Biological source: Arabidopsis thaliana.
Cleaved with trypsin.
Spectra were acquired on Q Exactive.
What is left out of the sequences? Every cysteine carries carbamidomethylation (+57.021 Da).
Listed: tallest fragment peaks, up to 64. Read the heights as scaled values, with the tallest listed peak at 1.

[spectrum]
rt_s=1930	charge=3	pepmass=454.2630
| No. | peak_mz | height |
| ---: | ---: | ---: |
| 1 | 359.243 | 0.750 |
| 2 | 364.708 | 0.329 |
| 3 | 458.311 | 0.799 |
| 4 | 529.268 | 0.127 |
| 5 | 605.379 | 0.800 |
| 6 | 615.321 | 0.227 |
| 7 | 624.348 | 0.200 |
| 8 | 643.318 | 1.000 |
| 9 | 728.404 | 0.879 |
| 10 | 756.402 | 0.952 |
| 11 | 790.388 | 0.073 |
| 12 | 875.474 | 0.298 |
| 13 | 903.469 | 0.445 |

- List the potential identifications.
  ISRGDGGLFVLAR [99%]

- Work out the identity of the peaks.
  b7 643.32, b8 756.40, a8 728.40, y5 605.38, y4 458.31, y3 359.24, b9 903.47, a9 875.47, a7 615.32, y12^2 624.35, b5 529.27

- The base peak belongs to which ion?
  At m/z 643.318 the ion is b7, which denotes the first 7 residues (ISRGDGG), charge 1+.